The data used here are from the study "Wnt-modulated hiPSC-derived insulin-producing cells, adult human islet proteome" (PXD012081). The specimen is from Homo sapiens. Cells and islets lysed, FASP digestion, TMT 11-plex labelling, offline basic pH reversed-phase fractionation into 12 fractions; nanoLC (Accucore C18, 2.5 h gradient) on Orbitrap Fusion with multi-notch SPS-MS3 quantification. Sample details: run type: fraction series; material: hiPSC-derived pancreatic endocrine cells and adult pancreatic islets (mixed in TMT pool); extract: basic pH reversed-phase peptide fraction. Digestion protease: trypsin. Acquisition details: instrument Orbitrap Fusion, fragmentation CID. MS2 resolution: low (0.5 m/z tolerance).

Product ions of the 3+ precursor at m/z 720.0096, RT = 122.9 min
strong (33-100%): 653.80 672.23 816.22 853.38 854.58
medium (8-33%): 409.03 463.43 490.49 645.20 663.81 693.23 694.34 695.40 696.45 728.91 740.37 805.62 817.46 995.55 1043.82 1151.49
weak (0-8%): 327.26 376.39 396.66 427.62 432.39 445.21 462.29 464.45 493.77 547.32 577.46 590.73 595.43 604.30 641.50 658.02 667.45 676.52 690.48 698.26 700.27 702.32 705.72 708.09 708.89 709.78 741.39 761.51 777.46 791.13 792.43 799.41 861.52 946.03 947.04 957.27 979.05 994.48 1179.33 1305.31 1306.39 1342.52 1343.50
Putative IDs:
1) [TMT6plex]-FTVYIPDNYPDGDC[Carbamidomethyl]PR (prob. 99%)
Modifications: a TMT 6/10/11-plex tag on the N-terminus and carbamidomethylation on C14; Chemical formula: C94[13C]4H141N22[15N]O30S; Error: +1.4 ppm
Assignments:
604.30  y5
816.22  y7
409.03  y7++
490.49  y8++
1305.31  y11
709.78  y12++
577.46  b3
740.37  b4
853.38  b5
1342.52  b9
672.23  b9++
741.39  b4 M+1
854.58  b5 M+1
1306.39  y11 M+1